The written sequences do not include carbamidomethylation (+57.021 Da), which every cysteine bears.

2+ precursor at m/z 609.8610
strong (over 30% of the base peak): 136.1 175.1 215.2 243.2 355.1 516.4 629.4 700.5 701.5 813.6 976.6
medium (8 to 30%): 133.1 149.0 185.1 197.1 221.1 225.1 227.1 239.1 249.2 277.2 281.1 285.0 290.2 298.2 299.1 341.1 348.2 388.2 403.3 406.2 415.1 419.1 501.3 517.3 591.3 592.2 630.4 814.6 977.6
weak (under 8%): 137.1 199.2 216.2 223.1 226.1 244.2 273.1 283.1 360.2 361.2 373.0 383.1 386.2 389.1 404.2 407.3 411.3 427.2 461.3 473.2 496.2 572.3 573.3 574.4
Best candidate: ELYLALLLDR (confidence 0.99)
Modified residues: none
Molecular formula: C57H95N13O16
Precursor mass error: +4.5 ppm
Intensity explained: 63%
Backbone bonds with an ion: 8 of 9
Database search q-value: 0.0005
Species: Trypanosoma brucei
Identified fragments: imm(Y) at 136.1; y1 at 175.1; a2 at 215.2; b2-18 at 225.1; b2 at 243.2; y2-17 at 273.1; y2 at 290.2; y3-17 at 386.2; b3-18 at 388.2; b3-18 iso1 at 389.1; y3 at 403.3; y3 iso1 at 404.2; b3 at 406.2; b4-18 at 501.3; y4 at 516.4; y4 iso1 at 517.3; b5-18 at 572.3; y5 at 629.4; y5 iso1 at 630.4; y6 at 700.5; y6 iso1 at 701.5; y7 at 813.6; y7 iso1 at 814.6; y8 at 976.6; y8 iso1 at 977.6

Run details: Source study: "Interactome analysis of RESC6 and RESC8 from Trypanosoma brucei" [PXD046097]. Organism(s): Trypanosoma brucei. Sample details: strain: procyclic form 29-13; material: mitochondrial extract; extract: streptavidin pulldown of biotinylated proteins; genotype: RESC6-TurboID, RESC14 RNAi. Enzyme used for proteolysis: trypsin. Instrument: Orbitrap Fusion Lumos, HCD. Expect fragment mass errors of up to 0.5 m/z.